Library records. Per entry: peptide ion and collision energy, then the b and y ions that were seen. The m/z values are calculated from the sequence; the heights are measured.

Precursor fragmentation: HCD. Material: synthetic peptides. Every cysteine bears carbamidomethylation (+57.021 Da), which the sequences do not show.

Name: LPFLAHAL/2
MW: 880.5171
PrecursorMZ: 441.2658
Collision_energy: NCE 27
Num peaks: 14
132.102 30 y1
203.139 50 y2
211.144 80 b2
336.197 20 y6++
340.198 100 y3
358.213 30 b3
375.719 50 b7++
384.724 999 y7++
411.235 60 y4
524.319 110 y5
542.334 10 b5
671.388 280 y6
679.393 20 b6
768.440 170 y7

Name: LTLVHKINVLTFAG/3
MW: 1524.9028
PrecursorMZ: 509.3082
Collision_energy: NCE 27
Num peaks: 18
147.076 829 y2
215.139 280 b2
294.145 50 y3
328.223 80 b3
427.292 60 b4
460.290 40 b8++
509.824 170 b9++
564.350 90 b5
566.366 230 b10++
616.890 999 b11++
690.424 809 b12++
692.445 30 b6
725.943 90 b13++
805.529 50 b7
919.572 50 b8
1018.641 110 b9
1131.725 40 b10
1232.772 30 b11

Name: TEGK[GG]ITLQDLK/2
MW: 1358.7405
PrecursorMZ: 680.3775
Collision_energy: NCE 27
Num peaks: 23
147.113 180 y1
231.098 300 b2
260.197 360 y2
288.119 60 b3
375.224 190 y3
503.282 230 y4
530.257 360 b4
536.822 140 y8++
550.783 30 b9++
565.332 719 y9++
607.325 20 b10++
616.366 230 y5
629.854 80 y10++
643.341 310 b5
717.414 959 y6
744.389 80 b6
830.498 999 y7
857.473 90 b7
985.531 60 b8
1072.636 120 y8
1100.558 160 b9
1129.658 589 y9
1213.642 80 b10

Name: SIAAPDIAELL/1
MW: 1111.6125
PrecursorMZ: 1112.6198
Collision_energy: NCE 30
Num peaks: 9
201.123 450 b2
245.186 120 y2
272.160 999 b3
343.198 669 b4
440.250 300 b5
555.277 120 b6
770.429 719 y7
841.467 130 y8
868.441 260 b9

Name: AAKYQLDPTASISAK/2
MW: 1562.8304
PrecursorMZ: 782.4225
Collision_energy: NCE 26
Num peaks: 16
147.113 230 y1
218.150 77 y2
271.176 230 b3
305.182 307 y3
434.240 384 b4
505.298 77 y5
562.298 230 b5
675.382 307 b6
711.385 615 y13++
746.904 154 y14++
774.436 999 y8
790.409 461 b7
889.463 461 y9
1002.547 384 y10
1130.605 307 y11
1293.668 384 y12

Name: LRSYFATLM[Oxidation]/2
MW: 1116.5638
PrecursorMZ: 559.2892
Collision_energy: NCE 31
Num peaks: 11
166.053 999 y1
270.192 20 b2
279.137 350 y2
380.185 50 y3
420.224 30 b7++
451.222 20 y4
520.288 50 b4
667.356 120 b5
738.393 240 b6
839.441 380 b7
952.525 400 b8

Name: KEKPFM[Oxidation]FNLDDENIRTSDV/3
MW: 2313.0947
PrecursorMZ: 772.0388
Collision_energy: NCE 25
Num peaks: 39
118.086 180 y1
233.113 337 y2
258.145 120 b2
320.145 60 y3
386.240 421 b3
389.202 36 b6++
402.714 24 y7++
421.193 132 y4
462.736 169 b7++
519.758 457 b8++
524.749 36 y9++
576.299 782 b9++
577.294 855 y5
630.361 96 b5
633.813 999 b10++
638.804 84 y11++
690.378 337 y6
691.326 566 b11++
695.826 48 y12++
755.848 361 b12++
769.360 60 y13++
777.396 144 b6
804.421 602 y7
812.869 277 b13++
869.411 253 b14++
924.465 120 b7
933.464 445 y8
947.462 180 b15++
964.938 301 y16++
997.986 72 b16++
1028.986 132 y17++
1038.508 96 b8
1041.502 169 b17++
1048.491 626 y9
1093.507 144 y18++
1099.015 289 b18++
1163.517 770 y10
1276.602 205 y11
1390.645 48 y12

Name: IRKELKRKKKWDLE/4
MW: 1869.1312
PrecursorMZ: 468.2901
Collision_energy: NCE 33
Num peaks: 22
148.060 390 y1
261.145 40 y2
264.169 20 b4++
270.192 20 b2
394.272 10 b9+++
398.287 20 b3
436.970 20 b10+++
448.610 30 y10+++
462.809 20 b7++
498.996 60 b11+++
526.856 10 b8++
527.330 60 b4
537.339 519 b12+++
575.033 999 b13+++
586.356 20 y13+++
590.904 30 b9++
615.870 20 y9++
654.951 30 b10++
672.411 20 y10++
690.346 20 y5
747.991 20 b11++
805.504 40 b12++

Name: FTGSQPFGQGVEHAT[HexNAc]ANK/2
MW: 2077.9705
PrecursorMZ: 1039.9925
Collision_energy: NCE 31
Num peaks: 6
249.123 400 b2
261.156 380 y2
332.193 280 y3
393.177 320 b4
521.235 999 b5
1558.750 280 y13